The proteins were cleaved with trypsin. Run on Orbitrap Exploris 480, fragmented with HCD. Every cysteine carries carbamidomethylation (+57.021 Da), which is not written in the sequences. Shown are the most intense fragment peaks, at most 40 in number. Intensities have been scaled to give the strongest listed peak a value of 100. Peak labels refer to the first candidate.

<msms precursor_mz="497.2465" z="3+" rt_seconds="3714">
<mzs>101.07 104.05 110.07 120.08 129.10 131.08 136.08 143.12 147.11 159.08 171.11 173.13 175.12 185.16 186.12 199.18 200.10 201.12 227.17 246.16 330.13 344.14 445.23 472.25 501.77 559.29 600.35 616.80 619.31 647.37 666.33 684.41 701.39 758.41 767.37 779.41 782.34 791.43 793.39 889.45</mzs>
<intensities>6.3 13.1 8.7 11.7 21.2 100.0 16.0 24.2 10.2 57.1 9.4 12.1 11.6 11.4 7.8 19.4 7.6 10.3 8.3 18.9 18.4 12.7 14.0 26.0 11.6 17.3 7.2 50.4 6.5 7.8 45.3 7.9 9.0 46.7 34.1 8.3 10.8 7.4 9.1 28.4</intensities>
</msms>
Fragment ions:
- y1, 175.12
- y2, 246.16
- y4, 472.25
- y5, 600.35
- y6, 701.39
- y7, 758.41
- y8, 889.45
- y8++, 445.23
- y9++, 501.77
- y10++, 559.29
- y11++, 616.80
- y12++, 666.33
- b2, 159.08
- a2, 131.08
- internal AV-CO, 143.12
- internal AV, 171.11
- internal VDD, 330.13
- internal DDL, 344.14
- Imm-M, 104.05
Proposed sequence: SAVDDLMGTKPEAR (confidence 0.99)
Backbone bonds with an ion: 11 of 13; Precursor neutral mass: 1488.718 Da; Stretches of unproven order: S1-A2, P11-E12